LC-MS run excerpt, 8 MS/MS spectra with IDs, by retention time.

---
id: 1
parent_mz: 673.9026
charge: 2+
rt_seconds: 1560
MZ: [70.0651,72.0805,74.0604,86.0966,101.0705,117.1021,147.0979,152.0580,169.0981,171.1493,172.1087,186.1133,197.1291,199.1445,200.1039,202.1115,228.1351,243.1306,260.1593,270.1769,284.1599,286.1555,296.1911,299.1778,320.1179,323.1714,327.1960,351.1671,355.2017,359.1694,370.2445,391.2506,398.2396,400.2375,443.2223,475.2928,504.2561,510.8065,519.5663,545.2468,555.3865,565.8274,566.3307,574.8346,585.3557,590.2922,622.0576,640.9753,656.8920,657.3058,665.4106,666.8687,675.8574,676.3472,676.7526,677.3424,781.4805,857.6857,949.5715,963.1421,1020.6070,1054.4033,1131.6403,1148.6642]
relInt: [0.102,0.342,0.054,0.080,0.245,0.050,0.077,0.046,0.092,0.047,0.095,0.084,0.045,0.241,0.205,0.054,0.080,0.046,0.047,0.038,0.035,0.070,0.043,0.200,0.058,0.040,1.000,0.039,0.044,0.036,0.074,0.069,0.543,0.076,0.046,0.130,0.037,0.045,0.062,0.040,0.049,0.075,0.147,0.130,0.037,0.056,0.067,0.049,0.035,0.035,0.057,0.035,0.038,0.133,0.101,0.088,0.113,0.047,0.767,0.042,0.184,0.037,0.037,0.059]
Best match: VVQAPAPEPVVLK
Assignment confidence: fairly high, 90%
Mods: none | Molecular formula: C63H107N15O17 | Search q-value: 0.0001 | From protein: DUF2760 domain-containing protein (MEALZ_1127, G4STZ5) | Location: 87-99
Fragment matches: 949.57 = y9; 398.24 = b4; 72.08 = imm. V; 101.07 = imm. Q; 199.14 = b2; 200.10 = internal QA; 1020.61 = y10; 566.33 = b6; 475.29 = y9^2; 574.83 = y11^2; 781.48 = y7; 70.07 = imm. P; 172.11 = internal QA-CO; 169.10 = internal AP; 228.14 = internal VQ; 86.10 = imm. L/I; 565.83 = y11-H2O^2; 370.24 = a4; 391.25 = y7^2; 1148.66 = y11; 555.39 = y5; 171.15 = a2; 510.81 = y10^2; 197.13 = internal PV; 1131.64 = y11-NH3

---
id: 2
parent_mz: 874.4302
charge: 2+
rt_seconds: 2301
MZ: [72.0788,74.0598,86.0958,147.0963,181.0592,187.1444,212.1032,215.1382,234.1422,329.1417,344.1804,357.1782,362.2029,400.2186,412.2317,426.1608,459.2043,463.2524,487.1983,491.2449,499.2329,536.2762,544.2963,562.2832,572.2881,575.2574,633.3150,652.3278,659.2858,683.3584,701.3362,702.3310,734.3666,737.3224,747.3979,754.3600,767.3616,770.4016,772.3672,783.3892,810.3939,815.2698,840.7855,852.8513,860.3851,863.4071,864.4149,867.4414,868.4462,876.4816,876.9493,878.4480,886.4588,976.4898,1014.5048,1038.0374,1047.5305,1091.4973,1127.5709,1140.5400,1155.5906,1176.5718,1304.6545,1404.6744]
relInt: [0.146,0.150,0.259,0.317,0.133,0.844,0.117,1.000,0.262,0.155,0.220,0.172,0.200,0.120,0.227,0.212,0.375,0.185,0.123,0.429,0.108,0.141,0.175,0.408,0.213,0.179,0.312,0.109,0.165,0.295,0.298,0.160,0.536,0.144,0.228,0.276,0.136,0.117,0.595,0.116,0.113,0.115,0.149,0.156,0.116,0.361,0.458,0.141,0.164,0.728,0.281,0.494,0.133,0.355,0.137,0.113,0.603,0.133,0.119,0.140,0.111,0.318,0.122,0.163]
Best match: TIEDLEAIETAAEQSK
Assignment confidence: high, 99%
Mods: none | Molecular formula: C73H122N18O31 | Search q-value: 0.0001 | From protein: Nitrite reductase [NAD(P)H] large subunit (nirB, G4SVJ2) | Location: 132-147
Fragment matches: 215.14 = b2; 187.14 = a2; 1047.53 = y10; 772.37 = b7; 734.37 = y7; 491.24 = y4; 562.28 = y5; 459.20 = b4; 863.41 = y8; 976.49 = y9; 1176.57 = y11; 633.32 = y6; 701.34 = b6; 754.36 = b7-H2O; 234.14 = y2; 86.10 = imm. L/I; 344.18 = b3; 572.29 = b5; 362.20 = y3; 544.30 = a5; 1404.67 = y13; 329.14 = internal AEQ; 74.06 = a1; 867.44 = b8-H2O; 1014.50 = b9; 767.36 = y14^2; 487.20 = internal EDLE

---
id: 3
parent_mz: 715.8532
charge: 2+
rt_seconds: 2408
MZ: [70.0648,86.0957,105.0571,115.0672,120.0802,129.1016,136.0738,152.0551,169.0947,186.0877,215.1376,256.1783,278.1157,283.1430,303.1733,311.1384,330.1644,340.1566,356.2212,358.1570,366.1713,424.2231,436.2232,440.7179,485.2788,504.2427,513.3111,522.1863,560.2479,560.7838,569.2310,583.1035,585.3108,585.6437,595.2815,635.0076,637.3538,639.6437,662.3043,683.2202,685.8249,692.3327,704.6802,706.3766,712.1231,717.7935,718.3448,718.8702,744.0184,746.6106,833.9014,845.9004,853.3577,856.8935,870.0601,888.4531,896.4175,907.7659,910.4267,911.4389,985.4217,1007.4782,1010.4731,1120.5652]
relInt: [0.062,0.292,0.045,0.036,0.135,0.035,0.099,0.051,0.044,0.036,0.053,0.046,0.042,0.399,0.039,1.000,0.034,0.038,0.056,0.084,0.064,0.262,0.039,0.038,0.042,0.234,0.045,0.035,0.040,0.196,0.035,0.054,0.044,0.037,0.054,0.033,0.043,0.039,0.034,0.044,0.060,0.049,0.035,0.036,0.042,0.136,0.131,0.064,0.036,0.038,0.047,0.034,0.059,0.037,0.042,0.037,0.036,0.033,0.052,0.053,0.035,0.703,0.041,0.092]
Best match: FYIPSDLAYGER
Assignment confidence: fairly high, 90%
Mods: none | Molecular formula: C67H95N15O20 | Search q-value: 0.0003 | From protein: Peptidyl-prolyl cis-trans isomerase (MEALZ_3147, G4T370) | Location: 126-137
Fragment matches: 311.14 = b2; 1007.48 = y9; 283.14 = a2; 86.10 = imm. L/I; 424.22 = b3; 504.24 = y9^2; 560.78 = y10^2; 120.08 = imm. F; 136.07 = imm. Y; 1120.57 = y10; 70.06 = imm. P; 595.28 = y5; 910.43 = y8

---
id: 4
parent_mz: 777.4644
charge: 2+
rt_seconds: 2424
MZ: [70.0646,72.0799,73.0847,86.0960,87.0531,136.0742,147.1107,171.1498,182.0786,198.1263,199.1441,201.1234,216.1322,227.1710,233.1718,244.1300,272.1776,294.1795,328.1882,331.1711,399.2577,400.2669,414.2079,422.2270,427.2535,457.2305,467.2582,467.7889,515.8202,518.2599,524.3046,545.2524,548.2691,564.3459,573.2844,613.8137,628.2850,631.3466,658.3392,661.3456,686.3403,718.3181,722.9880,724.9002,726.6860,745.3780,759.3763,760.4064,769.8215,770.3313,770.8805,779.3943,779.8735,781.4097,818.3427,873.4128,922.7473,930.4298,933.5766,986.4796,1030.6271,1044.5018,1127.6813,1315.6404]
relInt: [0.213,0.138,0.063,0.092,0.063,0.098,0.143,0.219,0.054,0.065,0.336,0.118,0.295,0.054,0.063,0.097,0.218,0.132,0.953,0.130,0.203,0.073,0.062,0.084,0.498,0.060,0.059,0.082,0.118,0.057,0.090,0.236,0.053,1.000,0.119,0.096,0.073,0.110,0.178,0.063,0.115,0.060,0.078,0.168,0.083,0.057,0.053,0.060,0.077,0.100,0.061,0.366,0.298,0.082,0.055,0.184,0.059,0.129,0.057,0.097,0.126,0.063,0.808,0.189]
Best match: VVEVPPPPVVTPPVK
Assignment confidence: fairly high, 90%
Mods: none | Molecular formula: C75H124N16O19 | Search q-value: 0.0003 | From protein: FimV N-terminal domain protein (MEALZ_3525, G4SVV2) | Location: 361-375
Fragment matches: 564.35 = y11^2; 328.19 = b3; 1127.68 = y11; 427.25 = b4; 199.14 = b2; 171.15 = a2; 70.06 = imm. P; 399.26 = a4; 147.11 = y1; 72.08 = imm. V; 294.18 = internal VPP; 1030.63 = y10; 201.12 = internal VT; 515.82 = y10^2; 524.30 = b5; 933.58 = y9

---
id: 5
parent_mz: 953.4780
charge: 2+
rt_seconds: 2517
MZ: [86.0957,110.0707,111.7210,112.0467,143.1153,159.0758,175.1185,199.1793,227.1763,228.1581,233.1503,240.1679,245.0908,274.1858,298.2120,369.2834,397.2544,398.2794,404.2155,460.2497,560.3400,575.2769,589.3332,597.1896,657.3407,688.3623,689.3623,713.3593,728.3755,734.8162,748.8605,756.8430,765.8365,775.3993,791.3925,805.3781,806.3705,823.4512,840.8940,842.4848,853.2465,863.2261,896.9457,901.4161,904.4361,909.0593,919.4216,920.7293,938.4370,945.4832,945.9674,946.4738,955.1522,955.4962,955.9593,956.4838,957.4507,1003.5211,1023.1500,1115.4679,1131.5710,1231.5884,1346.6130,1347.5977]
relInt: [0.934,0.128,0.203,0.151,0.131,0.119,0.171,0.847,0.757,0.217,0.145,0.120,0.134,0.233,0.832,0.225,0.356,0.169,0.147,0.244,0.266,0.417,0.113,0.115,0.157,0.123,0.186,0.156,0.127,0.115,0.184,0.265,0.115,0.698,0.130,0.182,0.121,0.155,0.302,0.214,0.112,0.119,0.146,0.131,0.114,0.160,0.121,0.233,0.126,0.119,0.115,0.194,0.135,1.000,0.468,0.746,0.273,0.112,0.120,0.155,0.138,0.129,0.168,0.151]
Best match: LIAVYDDNNISIDGEVR
Assignment confidence: high, 99%
Mods: none | Molecular formula: C82H132N22O30 | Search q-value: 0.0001 | From protein: Transketolase (tkt, G4T0K3) | Location: 178-194
Fragment matches: 86.10 = imm. L/I; 199.18 = a2; 298.21 = b3; 227.18 = b2; 775.40 = y7; 575.28 = y5; 560.34 = b5; 460.25 = y4; 274.19 = y2; 175.12 = y1; 1346.61 = y12; 896.95 = y16^2; 1131.57 = b10; 1231.59 = y11; 688.36 = y6; 904.44 = b8

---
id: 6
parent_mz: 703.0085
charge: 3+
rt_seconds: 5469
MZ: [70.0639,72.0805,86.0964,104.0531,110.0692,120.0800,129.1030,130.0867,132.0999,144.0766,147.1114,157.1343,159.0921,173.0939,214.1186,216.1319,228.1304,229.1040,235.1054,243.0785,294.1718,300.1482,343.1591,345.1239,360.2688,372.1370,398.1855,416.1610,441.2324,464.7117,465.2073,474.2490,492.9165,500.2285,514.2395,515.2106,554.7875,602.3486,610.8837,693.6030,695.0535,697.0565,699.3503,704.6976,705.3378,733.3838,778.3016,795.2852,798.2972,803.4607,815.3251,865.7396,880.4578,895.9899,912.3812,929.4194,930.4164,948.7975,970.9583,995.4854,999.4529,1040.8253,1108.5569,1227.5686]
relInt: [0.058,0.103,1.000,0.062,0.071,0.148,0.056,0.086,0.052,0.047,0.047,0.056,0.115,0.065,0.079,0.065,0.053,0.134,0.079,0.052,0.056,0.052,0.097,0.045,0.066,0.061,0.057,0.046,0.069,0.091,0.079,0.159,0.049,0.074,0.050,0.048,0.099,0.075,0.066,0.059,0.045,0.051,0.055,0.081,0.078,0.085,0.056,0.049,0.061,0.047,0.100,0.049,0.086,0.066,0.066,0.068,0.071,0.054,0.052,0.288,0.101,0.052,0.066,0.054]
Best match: WNNVDADLAIDFMQDVLK
Assignment confidence: fairly high, 90%
Mods: none | Molecular formula: C94H143N23O30S | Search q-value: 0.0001 | From protein: EF-hand domain-containing protein (MEALZ_0971, G4T3W6) | Location: 137-154
Fragment matches: 86.10 = imm. L/I; 995.49 = y8; 120.08 = imm. F; 159.09 = imm. W; 72.08 = imm. V; 999.45 = b9; 815.33 = b7; 554.79 = y9^2; 343.16 = internal QDV; 130.09 = y1-NH3; 880.46 = y7; 733.38 = y6; 214.12 = internal NV; 602.35 = y5; 1108.56 = y9; 104.05 = imm. M; 798.30 = b7-NH3; 129.10 = y1-H2O; 1227.57 = b11; 514.24 = b4; 147.11 = y1

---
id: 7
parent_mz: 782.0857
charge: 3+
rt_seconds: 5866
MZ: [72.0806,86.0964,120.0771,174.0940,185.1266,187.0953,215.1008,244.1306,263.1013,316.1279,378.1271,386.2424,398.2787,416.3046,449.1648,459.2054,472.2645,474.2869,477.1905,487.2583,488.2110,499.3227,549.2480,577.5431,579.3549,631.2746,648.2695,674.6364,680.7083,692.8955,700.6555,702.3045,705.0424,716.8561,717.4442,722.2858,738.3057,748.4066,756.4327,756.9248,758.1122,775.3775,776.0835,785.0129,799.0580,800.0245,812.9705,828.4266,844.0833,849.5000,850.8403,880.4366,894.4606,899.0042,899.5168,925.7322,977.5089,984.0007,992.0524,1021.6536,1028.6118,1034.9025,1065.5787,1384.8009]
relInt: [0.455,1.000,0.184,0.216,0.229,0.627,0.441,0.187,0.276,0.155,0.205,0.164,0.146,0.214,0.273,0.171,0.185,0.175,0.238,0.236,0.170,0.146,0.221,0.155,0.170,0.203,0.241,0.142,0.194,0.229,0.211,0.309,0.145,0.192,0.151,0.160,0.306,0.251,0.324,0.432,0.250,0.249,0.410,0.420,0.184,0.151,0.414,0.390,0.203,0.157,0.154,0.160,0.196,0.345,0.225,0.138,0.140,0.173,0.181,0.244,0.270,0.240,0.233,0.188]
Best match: VDFDATAIQQNLEALLADLRK
Assignment confidence: fairly high, 90%
Mods: none | Molecular formula: C103H170N28O34 | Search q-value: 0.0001 | From protein: Large ribosomal subunit protein uL1 (rplA, G4STN1) | Location: 178-198
Fragment matches: 86.10 = imm. L/I; 72.08 = imm. V; 215.10 = b2; 812.97 = y14^2; 776.08 = parent-H2O^3; 899.00 = y16^2; 756.43 = y13^2; 702.30 = b7-H2O; 449.16 = internal DFDA; 1028.61 = y9; 477.19 = b4; 1065.58 = y19^2; 416.30 = y3; 378.13 = internal DFD; 631.27 = b6-H2O; 244.13 = internal ATA; 992.05 = y18^2

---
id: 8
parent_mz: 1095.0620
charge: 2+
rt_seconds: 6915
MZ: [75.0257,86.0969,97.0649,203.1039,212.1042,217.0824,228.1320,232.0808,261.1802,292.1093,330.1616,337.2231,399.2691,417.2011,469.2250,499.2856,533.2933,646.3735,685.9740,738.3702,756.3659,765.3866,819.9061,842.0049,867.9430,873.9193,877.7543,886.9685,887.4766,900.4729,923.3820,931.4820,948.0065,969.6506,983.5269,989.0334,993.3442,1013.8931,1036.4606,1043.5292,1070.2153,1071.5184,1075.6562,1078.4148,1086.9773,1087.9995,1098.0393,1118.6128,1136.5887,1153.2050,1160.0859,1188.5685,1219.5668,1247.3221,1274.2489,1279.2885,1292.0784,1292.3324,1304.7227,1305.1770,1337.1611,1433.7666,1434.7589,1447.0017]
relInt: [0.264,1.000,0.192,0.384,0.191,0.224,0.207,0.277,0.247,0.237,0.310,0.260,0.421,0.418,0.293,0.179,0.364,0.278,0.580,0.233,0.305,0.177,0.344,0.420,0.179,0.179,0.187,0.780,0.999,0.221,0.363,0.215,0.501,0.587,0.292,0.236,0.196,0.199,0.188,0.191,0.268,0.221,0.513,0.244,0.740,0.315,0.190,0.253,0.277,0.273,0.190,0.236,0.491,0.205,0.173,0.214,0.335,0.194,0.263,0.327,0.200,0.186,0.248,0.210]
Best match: TDLSPEIESVMEIVIDGLTK
Assignment confidence: fairly high, 90%
Mods: none | Molecular formula: C95H161N21O35S | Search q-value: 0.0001 | From protein: Formylmethanofuran--tetrahydromethanopterin formyltransferase (ffsA, G4SVI6) | Location: 233-252
Fragment matches: 86.10 = imm. L/I; 887.48 = y16^2 13C; 886.97 = y16^2; 417.20 = b4; 533.29 = y5; 330.16 = b3; 756.37 = b7; 646.37 = y6; 1304.72 = y12; 1118.61 = y10; 1434.76 = y13 13C; 738.37 = b7-H2O; 217.08 = b2; 1071.52 = b10; 1043.53 = a10; 1433.77 = y13

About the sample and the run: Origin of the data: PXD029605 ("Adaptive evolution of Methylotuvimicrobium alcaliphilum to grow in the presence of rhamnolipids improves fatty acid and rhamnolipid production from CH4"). Sampled organism(s): Methylotuvimicrobium alcaliphilum 20Z. Batch cultures in 10 ml Pi medium (3% NaCl) under methane:air at 30°C; cells harvested at 24 and 48 h, stored at −80°C; whole-proteome digestion and LC-MS/MS per published protocol; label-free NSAF quantification. Conditions of this sample: material: cells; medium: Pi medium with methane. Digestion of the proteins employed trypsin. Instrument used: 6550 iFunnel Q-TOF LC/MS.